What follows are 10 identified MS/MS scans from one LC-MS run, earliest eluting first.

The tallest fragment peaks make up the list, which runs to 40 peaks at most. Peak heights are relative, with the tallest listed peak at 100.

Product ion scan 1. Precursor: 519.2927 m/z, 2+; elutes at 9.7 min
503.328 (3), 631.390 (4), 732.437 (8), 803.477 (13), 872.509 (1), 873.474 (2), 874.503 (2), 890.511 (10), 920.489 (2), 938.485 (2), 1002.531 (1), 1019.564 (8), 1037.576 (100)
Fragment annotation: y4 = 503.328; y5 +Q = 631.390; y6 +T = 732.437; y7 +A = 803.477; y8 +S = 890.511; b8 = 920.489; y8-H2O = 872.509; y8-NH3 = 873.474; p = 1037.576
Peptide call: FSATQTRKV
Confidence in the match: confident, 99%
Error: +4.1 ppm | Matched intensity: 92% | Measured neutral mass: 1036.571 Da

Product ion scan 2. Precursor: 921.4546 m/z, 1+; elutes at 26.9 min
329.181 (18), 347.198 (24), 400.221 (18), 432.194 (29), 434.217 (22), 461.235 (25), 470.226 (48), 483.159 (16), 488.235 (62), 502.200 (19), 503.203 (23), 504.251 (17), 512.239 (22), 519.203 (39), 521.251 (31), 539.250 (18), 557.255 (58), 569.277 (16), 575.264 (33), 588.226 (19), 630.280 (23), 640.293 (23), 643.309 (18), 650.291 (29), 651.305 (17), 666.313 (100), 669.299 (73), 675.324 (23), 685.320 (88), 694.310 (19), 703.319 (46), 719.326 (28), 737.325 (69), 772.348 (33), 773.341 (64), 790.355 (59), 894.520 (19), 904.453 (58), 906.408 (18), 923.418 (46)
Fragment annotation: y3 +QSL = 347.198; y4 +S = 434.217; y5 +S = 521.251; y6 +E = 650.291; y7 +S = 737.325; b5 = 488.235; b6 +S = 575.264; b7 +Q = 703.319; b8 +S = 790.355; y3-H2O = 329.181; y7-H2O = 719.326; b5-H2O = 470.226; b6-H2O = 557.255; b7-H2O = 685.320; b8-H2O = 772.348; b8-NH3 = 773.341; a7 = 675.324; y6 13C = 651.305
Peptide call: ALSESSQSL
Confidence in the match: confident, 98%
Error: +2.4 ppm | Matched intensity: 53% | Measured neutral mass: 920.447 Da

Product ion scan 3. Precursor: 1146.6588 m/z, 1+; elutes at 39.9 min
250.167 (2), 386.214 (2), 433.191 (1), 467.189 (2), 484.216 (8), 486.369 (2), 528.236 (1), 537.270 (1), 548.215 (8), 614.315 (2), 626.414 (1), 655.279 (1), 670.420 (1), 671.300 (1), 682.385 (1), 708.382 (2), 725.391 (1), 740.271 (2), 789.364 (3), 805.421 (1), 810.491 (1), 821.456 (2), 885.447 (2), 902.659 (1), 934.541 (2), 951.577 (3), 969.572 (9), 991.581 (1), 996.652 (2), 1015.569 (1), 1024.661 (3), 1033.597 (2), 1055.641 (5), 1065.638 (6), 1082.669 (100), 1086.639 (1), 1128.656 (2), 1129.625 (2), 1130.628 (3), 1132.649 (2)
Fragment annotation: y4 = 486.369; b3 +RM[+15.9949]E = 433.191; b4 +D = 548.215; b8 = 1015.569; b4-CH4SO = 484.216; b6-CH4SO = 725.391; b7-NH3 = 885.447; b8-CH4SO = 951.577; p-CH4SO = 1082.669; p-H2O = 1128.656; p-NH3 = 1129.625; p-NH3 13C = 1130.628
Peptide call: RM[+15.9949]EDIKILI
Confidence in the match: probable, 90%
Error: +3.2 ppm | Matched intensity: 70% | Measured neutral mass: 1145.652 Da

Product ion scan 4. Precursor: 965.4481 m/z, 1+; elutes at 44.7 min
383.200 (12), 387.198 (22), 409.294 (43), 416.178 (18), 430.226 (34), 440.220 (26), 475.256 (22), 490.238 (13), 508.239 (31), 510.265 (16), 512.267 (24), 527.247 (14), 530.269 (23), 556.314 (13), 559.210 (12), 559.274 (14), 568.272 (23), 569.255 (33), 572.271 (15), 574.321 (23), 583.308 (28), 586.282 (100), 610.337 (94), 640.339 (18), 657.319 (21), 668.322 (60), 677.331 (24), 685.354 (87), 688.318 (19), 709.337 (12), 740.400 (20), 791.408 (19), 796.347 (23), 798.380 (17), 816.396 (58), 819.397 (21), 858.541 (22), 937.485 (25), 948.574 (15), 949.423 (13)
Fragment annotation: y4 = 508.239; b4 = 387.198; b6 +AQ = 586.282; b7 +V = 685.354; b8 +M = 816.396; b5-H2O = 440.220; b6-H2O = 568.272; b6-NH3 = 569.255; b7-NH3 = 668.322; b8-H2O = 798.380; internal-SEAQ = 416.178
Peptide call: GLSEAQVMM
Confidence in the match: probable, 95%
Error: +5.2 ppm | Matched intensity: 42% | Measured neutral mass: 964.441 Da

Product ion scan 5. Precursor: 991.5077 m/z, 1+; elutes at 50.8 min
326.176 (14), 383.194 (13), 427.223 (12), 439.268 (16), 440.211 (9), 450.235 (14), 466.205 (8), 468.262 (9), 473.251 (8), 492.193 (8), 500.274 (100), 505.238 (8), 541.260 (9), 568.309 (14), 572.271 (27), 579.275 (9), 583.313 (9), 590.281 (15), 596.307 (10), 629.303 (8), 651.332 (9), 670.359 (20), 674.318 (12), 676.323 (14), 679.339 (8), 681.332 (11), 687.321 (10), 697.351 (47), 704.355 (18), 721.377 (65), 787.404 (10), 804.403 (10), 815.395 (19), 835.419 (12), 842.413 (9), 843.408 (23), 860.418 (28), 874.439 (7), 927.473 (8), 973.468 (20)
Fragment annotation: y6 = 721.377; y7 +N = 835.419; b6 = 596.307; b7 +T = 697.351; b8 +Y = 860.418; b5-NH3 = 450.235; b6-NH3 = 579.275; b7-H2O = 679.339; a6 = 568.309; internal-PVE = 326.176; internal-PVET = 427.223; internal-NPVE = 440.211; internal-PVETY = 590.281
Peptide call: GVNPVETYI
Confidence in the match: probable, 95%
Error: -1.8 ppm | Matched intensity: 38% | Measured neutral mass: 990.500 Da

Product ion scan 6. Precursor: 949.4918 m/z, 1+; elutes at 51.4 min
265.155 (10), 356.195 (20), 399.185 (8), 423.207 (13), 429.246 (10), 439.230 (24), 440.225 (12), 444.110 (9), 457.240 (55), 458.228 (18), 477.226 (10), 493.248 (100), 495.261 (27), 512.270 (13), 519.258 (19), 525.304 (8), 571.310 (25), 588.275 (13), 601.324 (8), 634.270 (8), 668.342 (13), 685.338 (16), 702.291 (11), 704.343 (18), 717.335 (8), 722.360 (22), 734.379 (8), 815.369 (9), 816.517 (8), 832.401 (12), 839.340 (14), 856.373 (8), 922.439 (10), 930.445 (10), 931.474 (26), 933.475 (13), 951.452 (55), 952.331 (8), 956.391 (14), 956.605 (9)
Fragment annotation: y2 +FV = 265.155; y4 +PM = 493.248; y7 +AGT = 722.360; b4 = 356.195; b5 +T = 457.240; b7 +PM = 685.338; b8 +F = 832.401; y7-H2O = 704.343; b5-H2O = 439.230; b8-NH3 = 815.369; a5 = 429.246; p-H2O = 931.474
Peptide call: QVAGTPMFV
Confidence in the match: confident, 99%
Error: +11.2 ppm | Matched intensity: 46% | Measured neutral mass: 948.485 Da

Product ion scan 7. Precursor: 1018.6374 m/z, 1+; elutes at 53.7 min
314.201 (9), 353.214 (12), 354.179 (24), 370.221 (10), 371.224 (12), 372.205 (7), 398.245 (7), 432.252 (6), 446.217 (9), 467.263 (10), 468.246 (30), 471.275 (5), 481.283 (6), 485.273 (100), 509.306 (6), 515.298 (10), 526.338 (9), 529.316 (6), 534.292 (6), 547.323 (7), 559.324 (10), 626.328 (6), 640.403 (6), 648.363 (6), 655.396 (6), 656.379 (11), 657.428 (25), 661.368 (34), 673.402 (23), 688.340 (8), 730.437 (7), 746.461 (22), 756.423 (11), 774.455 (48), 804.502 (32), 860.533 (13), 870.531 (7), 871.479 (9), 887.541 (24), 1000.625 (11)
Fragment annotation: y6 = 657.428; y7 +F = 804.502; b5 = 547.323; b6 +N = 661.368; b7 +L = 774.455; b8 +L = 887.541; y6-NH3 = 640.403; a7 = 746.461; p-H2O = 1000.625; internal-GNLL = 398.245
Peptide call: TIFKGNLLI
Confidence in the match: confident, 98%
Error: +7.7 ppm | Matched intensity: 35% | Measured neutral mass: 1017.630 Da

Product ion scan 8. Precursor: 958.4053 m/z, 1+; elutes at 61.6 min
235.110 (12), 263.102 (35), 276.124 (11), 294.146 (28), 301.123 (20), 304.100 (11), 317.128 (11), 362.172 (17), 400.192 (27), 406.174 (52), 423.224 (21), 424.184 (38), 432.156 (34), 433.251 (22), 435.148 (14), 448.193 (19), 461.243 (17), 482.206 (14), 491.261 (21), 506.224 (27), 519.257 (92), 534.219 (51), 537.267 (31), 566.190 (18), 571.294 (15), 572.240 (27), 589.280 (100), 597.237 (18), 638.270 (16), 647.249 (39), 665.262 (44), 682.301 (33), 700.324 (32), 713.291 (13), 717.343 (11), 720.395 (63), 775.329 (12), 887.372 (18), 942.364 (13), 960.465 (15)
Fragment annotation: y2 +QF = 294.146; y4 +GM = 482.206; y5 +D = 597.237; b2 +DF = 263.102; b3 +V = 362.172; b5 +DG = 534.219; b6 +M = 665.262; b6-H2O = 647.249; a2 = 235.110; a5 = 506.224; internal-DGM = 304.100; internal-GMQ = 317.128; internal-DGMQ = 432.156
Peptide call: DFVDGMQF
Confidence in the match: probable, 95%
Error: +8.1 ppm | Matched intensity: 31% | Measured neutral mass: 957.398 Da

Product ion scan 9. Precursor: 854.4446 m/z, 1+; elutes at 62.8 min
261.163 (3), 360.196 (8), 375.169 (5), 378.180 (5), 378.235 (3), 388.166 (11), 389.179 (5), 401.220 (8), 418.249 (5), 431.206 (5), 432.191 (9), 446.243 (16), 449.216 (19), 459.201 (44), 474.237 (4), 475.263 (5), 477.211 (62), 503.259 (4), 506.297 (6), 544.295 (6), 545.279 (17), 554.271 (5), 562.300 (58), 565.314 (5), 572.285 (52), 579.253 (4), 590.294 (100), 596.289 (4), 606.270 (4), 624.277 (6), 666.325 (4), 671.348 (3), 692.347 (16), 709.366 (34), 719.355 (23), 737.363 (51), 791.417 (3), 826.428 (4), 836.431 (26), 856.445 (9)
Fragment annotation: y3 +LFV = 378.235; y5 +GA = 506.297; b6 = 477.211; b7 +L = 590.294; b8 +F = 737.363; b5-H2O = 388.166; b6-H2O = 459.201; b7-H2O = 572.285; b8-H2O = 719.355; a6 = 449.216; a7 = 562.300; a8 = 709.366; p-H2O = 836.431; internal-LF = 261.163
Peptide call: SGFGGALFV
Confidence in the match: probable, 95%
Error: +4.6 ppm | Matched intensity: 74% | Measured neutral mass: 853.437 Da

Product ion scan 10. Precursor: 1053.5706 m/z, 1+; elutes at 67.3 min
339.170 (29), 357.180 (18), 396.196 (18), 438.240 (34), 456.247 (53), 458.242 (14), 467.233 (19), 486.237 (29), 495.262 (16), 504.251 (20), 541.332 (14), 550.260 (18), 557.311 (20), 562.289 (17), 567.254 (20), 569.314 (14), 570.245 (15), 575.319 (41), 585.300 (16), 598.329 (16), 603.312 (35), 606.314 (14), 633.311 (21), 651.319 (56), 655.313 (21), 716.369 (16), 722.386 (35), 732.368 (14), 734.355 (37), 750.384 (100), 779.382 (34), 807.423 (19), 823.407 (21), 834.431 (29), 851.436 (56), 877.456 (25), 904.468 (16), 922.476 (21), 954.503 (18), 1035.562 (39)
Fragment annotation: y5 = 598.329; y9 = 954.503; b5 = 456.247; b6 +F = 603.312; b7 +F = 750.384; b8 +T = 851.436; b9 +A = 922.476; b5-H2O = 438.240; b6-H2O = 585.300; b7-H2O = 732.368; b9-H2O = 904.468; a6 = 575.319; a7 = 722.386; p-H2O = 1035.562; internal-PSAT = 357.180; internal-TFF = 396.196; internal-ATFF = 467.233; internal-PSATF = 504.251; internal-PSATFF = 651.319
Peptide call: VPSATFFTAL
Confidence in the match: probable, 95%
Error: +8.6 ppm | Matched intensity: 59% | Measured neutral mass: 1052.563 Da

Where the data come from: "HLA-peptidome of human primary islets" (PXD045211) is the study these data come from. The sample analysed here came from Homo sapiens. Experimental condition: material: pancreatic islets; clinical group: non-diabetic donor; treatment: none (untreated); extract: HLA class I-bound peptides (W6/32 immunoprecipitation). Protease treatment was omitted before the peptides were measured. Instrument | timsTOF SCP.